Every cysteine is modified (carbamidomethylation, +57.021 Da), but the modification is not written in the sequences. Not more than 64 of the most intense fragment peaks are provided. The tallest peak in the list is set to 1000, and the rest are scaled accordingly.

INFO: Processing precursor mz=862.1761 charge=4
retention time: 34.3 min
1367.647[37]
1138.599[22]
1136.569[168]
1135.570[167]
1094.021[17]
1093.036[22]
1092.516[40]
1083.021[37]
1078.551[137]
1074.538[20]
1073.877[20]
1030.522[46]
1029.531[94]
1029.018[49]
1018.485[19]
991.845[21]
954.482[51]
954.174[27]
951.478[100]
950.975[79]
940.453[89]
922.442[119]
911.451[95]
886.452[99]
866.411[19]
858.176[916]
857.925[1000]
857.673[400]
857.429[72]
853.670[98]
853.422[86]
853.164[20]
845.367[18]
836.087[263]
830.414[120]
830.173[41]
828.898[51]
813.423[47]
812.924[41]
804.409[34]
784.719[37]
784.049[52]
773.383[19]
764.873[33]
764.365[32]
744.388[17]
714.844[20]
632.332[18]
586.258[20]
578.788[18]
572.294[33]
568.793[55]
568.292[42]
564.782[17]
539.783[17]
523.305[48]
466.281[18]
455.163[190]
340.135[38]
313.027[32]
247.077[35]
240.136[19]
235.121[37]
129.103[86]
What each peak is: 466.281 (y4+) | 523.305 (y5+ +G) | 1078.551 (y10+) | 539.783 (y10++) | 1135.570 (y11+ +G) | 568.292 (y11++) | 632.332 (y12++ +K) | 572.294 (y16+++) | 886.452 (y17++ +G) | 950.975 (y18++ +E) | 1029.018 (y20++ +GV) | 1093.036 (y21++ +Q) | 1136.569 (y22++ +S) | 836.087 (y24+++ +PH) | 911.451 (y26+++ +PE) | 991.845 (y28+++ +LK) | 1073.877 (y30+++ +MD) | 586.258 (b5+) | 940.453 (b8+ +KPE) | 773.383 (b14++) | 866.411 (b16++ +EG) | 340.135 (b3-H2O+) | 455.163 (b4-H2O+) | 922.442 (b8-H2O+) | 578.788 (b10-H2O++) | 714.844 (b13-H2O++) | 764.365 (b14-H2O++) | 764.873 (b14-NH3++) | 828.898 (b15-H2O++) | 1018.485 (b19-H2O++) | 1083.021 (b20-H2O++) | 857.673 (precursor-H2O++++) | 857.925 (precursor-NH3++++) | 235.121 (int. PH) | 247.077 (int. MD) | 568.793 (y11++ M+1) | 858.176 (precursor-NH3++++ M+1) | 951.478 (y18++ M+1)
Possible peptides:
1. EPMDLKPEPHSQGVEGPPQEKGPGSWQGPPPR [very strong]
Mods: none | Chemical formula: C151H229N43O48S | Precursor error: +6.7 ppm | Explained intensity: 79% | Backbone bonds with an ion: 16 of 31 | From protein: E3 ubiquitin-protein ligase RNF25 (RNF25, Q96BH1) | Residues: 381-412 | Measured neutral mass: 3444.675 Da

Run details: The sample derives from Homo sapiens. Digestion was done with trypsin. Ion dissociation was performed by HCD.